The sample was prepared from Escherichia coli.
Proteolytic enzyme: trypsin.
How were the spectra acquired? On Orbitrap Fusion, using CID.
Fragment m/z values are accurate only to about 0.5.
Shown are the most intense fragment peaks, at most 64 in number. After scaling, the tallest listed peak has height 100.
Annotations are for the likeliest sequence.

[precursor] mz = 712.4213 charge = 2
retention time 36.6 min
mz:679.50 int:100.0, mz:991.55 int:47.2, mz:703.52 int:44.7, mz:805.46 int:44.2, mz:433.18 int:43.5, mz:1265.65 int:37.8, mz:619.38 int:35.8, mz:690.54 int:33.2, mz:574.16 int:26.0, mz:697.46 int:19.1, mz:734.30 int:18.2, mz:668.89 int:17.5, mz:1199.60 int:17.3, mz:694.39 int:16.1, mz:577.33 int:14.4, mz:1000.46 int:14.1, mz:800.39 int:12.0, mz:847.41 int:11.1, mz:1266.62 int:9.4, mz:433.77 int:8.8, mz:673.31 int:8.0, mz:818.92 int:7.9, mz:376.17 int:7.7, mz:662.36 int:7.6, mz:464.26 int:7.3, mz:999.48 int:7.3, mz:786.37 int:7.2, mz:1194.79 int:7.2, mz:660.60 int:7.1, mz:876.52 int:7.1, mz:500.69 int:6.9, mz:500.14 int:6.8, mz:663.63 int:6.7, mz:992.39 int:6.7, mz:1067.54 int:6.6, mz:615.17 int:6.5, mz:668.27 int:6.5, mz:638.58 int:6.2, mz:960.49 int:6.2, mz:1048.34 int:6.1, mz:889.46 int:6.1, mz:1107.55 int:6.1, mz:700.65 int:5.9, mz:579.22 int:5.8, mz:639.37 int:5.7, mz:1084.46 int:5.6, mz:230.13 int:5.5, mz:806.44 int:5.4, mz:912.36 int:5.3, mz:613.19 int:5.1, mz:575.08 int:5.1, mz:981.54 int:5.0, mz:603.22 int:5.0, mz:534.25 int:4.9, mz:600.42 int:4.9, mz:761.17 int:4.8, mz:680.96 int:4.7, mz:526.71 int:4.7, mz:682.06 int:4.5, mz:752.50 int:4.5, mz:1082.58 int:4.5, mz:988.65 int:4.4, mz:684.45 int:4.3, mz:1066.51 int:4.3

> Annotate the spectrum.
376.17 y1; 433.18 y2; 619.38 y4; 734.30 y5; 847.41 y6; 960.49 y7; 1107.55 y8; 464.26 b2; 577.33 b3; 690.54 b4; 805.46 b5; 876.52 b6; 991.55 b7; 703.52 precursor-H2O^2; 806.44 b5 M+1; 992.39 b7 M+1

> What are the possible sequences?
[TMT6plex]-SFLIDADGK[TMT6plex], 99%

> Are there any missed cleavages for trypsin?
Missed sites: 0.

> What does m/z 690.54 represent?
It is b4 at m/z 690.54: the first 4 residues (SFLI), charge 1+.

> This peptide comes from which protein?
Putative peroxiredoxin bcp (bcp, P0AE54), residues 123 to 131.